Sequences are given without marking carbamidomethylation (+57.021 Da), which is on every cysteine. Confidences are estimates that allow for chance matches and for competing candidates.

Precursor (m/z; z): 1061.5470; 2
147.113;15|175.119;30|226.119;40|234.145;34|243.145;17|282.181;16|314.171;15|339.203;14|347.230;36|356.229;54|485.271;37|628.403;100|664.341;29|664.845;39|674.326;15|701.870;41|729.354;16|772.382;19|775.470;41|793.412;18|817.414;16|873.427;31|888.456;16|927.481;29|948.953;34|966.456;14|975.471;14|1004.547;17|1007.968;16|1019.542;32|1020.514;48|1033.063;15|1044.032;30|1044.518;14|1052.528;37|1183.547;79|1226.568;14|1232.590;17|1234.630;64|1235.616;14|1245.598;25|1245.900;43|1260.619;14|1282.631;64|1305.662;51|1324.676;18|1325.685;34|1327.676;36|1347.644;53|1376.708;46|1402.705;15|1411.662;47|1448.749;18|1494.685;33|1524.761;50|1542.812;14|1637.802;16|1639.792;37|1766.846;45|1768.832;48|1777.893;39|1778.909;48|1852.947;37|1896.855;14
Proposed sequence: NKIENFAASQEDFPALLSK
Posterior probability: 0.99
Elemental formula: C95H148N24O31; Calculated mass: 2121.0742 Da; Precursor mass error: +2.5 ppm; Protein match: FHF complex subunit HOOK-interacting protein 1B (FHIP1B, Q8N612); Taxon: Homo sapiens; Neutral mass: 2121.079 Da; Order taken from the database: N1-K2, N5-F6, S9-Q10, P14-L16
Marked peaks:
147.113;15 y1|175.119;30 unknown|226.119;40 b2-NH3|234.145;34 y2|243.145;17 b2|282.181;16 internal PAL|314.171;15 unknown|339.203;14 b3-NH3|347.230;36 y3|356.229;54 b3|485.271;37 b4|628.403;100 y6|664.341;29 unknown|664.845;39 unknown|674.326;15 unknown|701.870;41 unknown|729.354;16 b6-NH3|772.382;19 unknown|775.470;41 y7|793.412;18 unknown|817.414;16 b7|873.427;31 unknown|888.456;16 b8|927.481;29 unknown|948.953;34 unknown|966.456;14 unknown|975.471;14 unknown|1004.547;17 unknown|1007.968;16 unknown|1019.542;32 y9|1020.514;48 unknown|1033.063;15 unknown|1044.032;30 unknown|1044.518;14 unknown|1052.528;37 parent-H2O^2|1183.547;79 unknown|1226.568;14 unknown|1232.590;17 b11|1234.630;64 y11|1235.616;14 unknown|1245.598;25 unknown|1245.900;43 unknown|1260.619;14 unknown|1282.631;64 unknown|1305.662;51 y12|1324.676;18 unknown|1325.685;34 unknown|1327.676;36 unknown|1347.644;53 unknown|1376.708;46 y13|1402.705;15 unknown|1411.662;47 unknown|1448.749;18 unknown|1494.685;33 b13|1524.761;50 unknown|1542.812;14 unknown|1637.802;16 y15|1639.792;37 unknown|1766.846;45 y16|1768.832;48 unknown|1777.893;39 unknown|1778.909;48 unknown|1852.947;37 unknown|1896.855;14 unknown

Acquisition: The sample comes from Homo sapiens. The sample: run type: fraction series; strain: Hep3B; material: cells; health: hepatocellular carcinoma; method: Q Exactive, data-dependent LC-MS/MS; fraction: fraction 8. Which fragmentation method? HCD.